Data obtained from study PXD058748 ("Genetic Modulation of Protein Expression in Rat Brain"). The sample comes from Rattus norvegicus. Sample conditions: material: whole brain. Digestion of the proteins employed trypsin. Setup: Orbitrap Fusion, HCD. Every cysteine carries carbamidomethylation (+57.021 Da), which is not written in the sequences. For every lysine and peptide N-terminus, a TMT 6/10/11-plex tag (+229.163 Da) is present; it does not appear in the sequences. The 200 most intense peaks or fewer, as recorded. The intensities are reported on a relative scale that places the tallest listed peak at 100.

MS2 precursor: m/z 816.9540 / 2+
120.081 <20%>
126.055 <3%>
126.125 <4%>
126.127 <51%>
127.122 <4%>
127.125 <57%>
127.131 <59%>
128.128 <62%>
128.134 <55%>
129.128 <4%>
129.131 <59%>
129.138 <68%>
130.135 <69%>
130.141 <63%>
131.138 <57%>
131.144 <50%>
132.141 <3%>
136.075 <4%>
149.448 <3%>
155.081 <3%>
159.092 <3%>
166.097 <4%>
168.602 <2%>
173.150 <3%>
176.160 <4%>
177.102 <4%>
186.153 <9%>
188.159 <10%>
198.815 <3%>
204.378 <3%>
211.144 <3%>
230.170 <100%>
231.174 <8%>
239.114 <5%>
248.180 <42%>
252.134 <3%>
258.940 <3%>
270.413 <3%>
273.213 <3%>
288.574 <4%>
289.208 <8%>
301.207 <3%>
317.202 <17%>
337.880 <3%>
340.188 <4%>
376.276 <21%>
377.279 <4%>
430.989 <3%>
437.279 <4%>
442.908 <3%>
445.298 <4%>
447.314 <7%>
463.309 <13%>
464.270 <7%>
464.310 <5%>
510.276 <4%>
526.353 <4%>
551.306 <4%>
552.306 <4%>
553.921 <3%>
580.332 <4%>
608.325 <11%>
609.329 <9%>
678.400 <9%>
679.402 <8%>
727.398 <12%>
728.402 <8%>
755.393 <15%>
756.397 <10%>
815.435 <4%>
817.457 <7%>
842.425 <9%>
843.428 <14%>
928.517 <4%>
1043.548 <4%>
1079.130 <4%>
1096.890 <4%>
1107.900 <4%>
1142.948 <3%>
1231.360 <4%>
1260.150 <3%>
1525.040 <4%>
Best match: SFSGFSISQSK [99%]
Precursor mass error: +0.6 ppm; Explained intensity: 81%; Bonds covered: 9 of 10; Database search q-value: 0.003; Measured neutral mass: 1631.893 Da
Peak assignments:
m/z 120.081: imm. F
m/z 126.125: reporter
m/z 126.127: reporter
m/z 127.122: reporter
m/z 127.125: reporter
m/z 127.131: reporter
m/z 128.128: reporter
m/z 128.134: reporter
m/z 129.128: reporter
m/z 129.131: reporter
m/z 129.138: reporter
m/z 130.135: reporter
m/z 130.141: reporter
m/z 131.138: reporter
m/z 131.144: reporter
m/z 132.141: reporter iso1
m/z 230.170: whole tag
m/z 231.174: whole tag iso1
m/z 289.208: a1
m/z 317.202: b1
m/z 376.276: y1
m/z 377.279: y1 iso1
m/z 445.298: y2-H2O
m/z 463.309: y2
m/z 464.270: b2
m/z 464.310: y2 iso1
m/z 551.306: b3
m/z 580.332: a4
m/z 608.325: b4
m/z 609.329: b4 iso1
m/z 678.400: y4
m/z 679.402: y4 iso1
m/z 727.398: a5
m/z 728.402: a5 iso1
m/z 755.393: b5
m/z 756.397: b5 iso1
m/z 842.425: b6